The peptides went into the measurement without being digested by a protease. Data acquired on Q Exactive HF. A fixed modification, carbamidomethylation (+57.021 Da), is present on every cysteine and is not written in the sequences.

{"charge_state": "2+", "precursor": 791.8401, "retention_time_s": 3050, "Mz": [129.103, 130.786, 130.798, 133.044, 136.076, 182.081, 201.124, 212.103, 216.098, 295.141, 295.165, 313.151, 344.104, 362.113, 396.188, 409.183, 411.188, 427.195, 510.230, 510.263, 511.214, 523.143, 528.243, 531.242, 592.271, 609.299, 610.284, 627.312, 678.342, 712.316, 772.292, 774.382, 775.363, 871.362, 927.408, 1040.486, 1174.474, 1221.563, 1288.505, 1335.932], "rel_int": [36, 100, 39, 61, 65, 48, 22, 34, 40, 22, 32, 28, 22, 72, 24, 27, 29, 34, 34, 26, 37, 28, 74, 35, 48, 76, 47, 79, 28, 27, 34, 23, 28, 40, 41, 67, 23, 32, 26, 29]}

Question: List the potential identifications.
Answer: NSCPPSEVSDTNLY [0.99]

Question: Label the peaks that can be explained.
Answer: {"362.113": "b(3)", "136.076": "Imm-Y", "133.044": "Imm-C(cam)", "182.081": "y(1)", "871.362": "b(8)", "772.292": "b(7)", "1221.563": "y(11)", "295.165": "y(2)", "411.188": "int. PPSE", "712.316": "y(6)", "1288.505": "b(12)", "1174.474": "b(11)", "344.104": "b(3)-H2O"}

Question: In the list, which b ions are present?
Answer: b3, b7, b8, b11 and b12.

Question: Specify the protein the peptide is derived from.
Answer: Antiviral innate immune response receptor RIG-I (RIGI, O95786), residues 225 to 238.

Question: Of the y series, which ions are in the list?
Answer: y1, y2, y6 and y11.